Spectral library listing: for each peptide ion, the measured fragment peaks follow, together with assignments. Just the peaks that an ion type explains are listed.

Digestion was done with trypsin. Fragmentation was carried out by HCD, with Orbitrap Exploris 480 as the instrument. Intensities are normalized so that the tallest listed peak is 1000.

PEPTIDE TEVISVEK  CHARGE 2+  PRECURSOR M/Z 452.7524
129.102/1000 y1-H2O
130.086/311 y1-NH3
147.113/504 y1
203.103/748 a2
231.097/574 b2
258.145/207 y2-H2O
276.155/218 y2
375.226/105 y3
443.245/121 b4
462.257/444 y4
575.332/341 y5
674.408/455 y6
803.450/87 y7
Confidence in the match: 99%

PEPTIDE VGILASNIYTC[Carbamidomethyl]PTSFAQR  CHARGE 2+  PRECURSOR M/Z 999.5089
175.119/221 y1
270.181/575 b3
273.119/66 internal ASN
284.196/273 internal GIL
303.177/77 y2
315.166/82 internal SNI
355.232/186 internal GILA
374.214/166 y3
383.269/93 b4
386.202/123 internal LASN
426.308/113 a5
454.298/82 b5
521.280/118 y4
523.321/60 b6-H2O
608.314/99 y5
637.367/57 b7-H2O
638.353/159 b7-NH3
655.377/120 b7
751.440/60 b8-NH3
768.461/132 b8
789.391/62 y7-NH3
806.415/625 y7
966.445/386 y8
967.447/441 y8 M+1
1067.493/558 y9
1230.557/1000 y10
1343.642/204 y11
1457.694/184 y12
1527.701/78 y13-NH3
1528.703/103 y13-NH3 M+1
1544.717/296 y13
Confidence in the match: 99%